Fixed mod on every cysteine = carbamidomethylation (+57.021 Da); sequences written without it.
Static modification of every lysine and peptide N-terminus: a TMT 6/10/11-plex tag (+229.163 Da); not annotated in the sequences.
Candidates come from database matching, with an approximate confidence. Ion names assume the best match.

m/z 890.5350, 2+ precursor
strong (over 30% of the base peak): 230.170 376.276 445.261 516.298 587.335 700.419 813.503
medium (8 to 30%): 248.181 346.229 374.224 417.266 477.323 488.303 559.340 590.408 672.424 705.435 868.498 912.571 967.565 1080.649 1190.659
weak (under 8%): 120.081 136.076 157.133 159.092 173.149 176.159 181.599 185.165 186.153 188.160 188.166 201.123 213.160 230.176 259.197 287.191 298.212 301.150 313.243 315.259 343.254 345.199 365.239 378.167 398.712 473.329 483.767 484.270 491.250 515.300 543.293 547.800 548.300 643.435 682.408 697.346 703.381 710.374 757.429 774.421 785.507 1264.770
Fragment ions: y1 376.276, y2 477.323, y3 590.408, y4 705.435, y5 868.498, y6 967.565, y7 1080.649, y9 1264.770, b1 287.191, b2 374.224, b3 445.261, b4 516.298, b5 587.335, b6 700.419, b7 813.503, b8 912.571, b10 1190.659, b6-H2O 682.408, a1 259.197, a2 346.229, a3 417.266, a4 488.303, a5 559.340, a6 672.424, a7 785.507, int(IV-CO) 185.165, int(IV) 213.160, int(AII) 298.212, int(SAAA) 301.150, int(VYD) 378.167, int(IVYD) 491.250, Y immonium 136.076, intact tag 230.170
Candidate: GSAAAIIVYDITK (confidence 99%)
Modified residues: only the fixed ones
Calculated monoisotopic mass: 1779.0548 Da
Precursor mass error: +0.4 ppm
Explained intensity: 85%
Bond coverage: 12 of 12
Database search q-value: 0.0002
Precursor neutral mass: 1779.055 Da
Order taken from the database: none

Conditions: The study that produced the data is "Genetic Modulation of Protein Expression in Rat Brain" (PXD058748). The biological material was derived from Rattus norvegicus. Recorded for this sample: material: whole brain. Digestion of the proteins employed trypsin. Precursors were fragmented using HCD; instrument: Orbitrap Fusion.